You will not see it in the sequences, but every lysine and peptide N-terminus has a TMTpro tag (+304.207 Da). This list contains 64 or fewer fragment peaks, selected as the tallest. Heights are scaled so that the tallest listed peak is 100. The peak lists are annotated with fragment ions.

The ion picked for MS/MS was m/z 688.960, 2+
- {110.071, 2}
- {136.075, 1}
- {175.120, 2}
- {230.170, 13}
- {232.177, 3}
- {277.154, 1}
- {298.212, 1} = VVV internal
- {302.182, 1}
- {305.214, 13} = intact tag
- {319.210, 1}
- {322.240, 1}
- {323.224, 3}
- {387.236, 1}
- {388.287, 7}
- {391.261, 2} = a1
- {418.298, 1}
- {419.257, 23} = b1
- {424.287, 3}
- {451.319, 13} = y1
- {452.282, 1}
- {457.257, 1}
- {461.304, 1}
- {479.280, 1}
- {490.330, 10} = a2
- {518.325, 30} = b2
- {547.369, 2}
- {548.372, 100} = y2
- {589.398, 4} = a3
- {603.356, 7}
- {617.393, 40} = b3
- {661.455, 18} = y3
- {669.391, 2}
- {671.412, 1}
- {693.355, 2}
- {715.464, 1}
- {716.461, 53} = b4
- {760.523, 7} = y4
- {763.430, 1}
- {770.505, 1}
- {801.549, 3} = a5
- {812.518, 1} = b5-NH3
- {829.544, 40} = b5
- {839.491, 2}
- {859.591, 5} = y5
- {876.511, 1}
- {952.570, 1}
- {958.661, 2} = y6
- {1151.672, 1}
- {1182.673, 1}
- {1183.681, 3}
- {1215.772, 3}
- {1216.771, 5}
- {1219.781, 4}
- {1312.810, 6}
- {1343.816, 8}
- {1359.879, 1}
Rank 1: NVVVIPK
Reliability: almost certain, 99%
PTMs: only the fixed ones
Explained intensity: 78%
Cleavages seen: 6 of 6
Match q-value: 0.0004
Precursor neutral mass: 1375.905 Da
Order not fixed by the main ion series: none

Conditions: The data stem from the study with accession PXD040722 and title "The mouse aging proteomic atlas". Material from Mus musculus was analysed. Experimental condition: strain: C57BL/6J; genotype: wild type; mixed in run: ages 6, 15, 24 and 30 months. The digest was prepared with trypsin. Measurements were performed with Orbitrap Fusion Lumos as the instrument.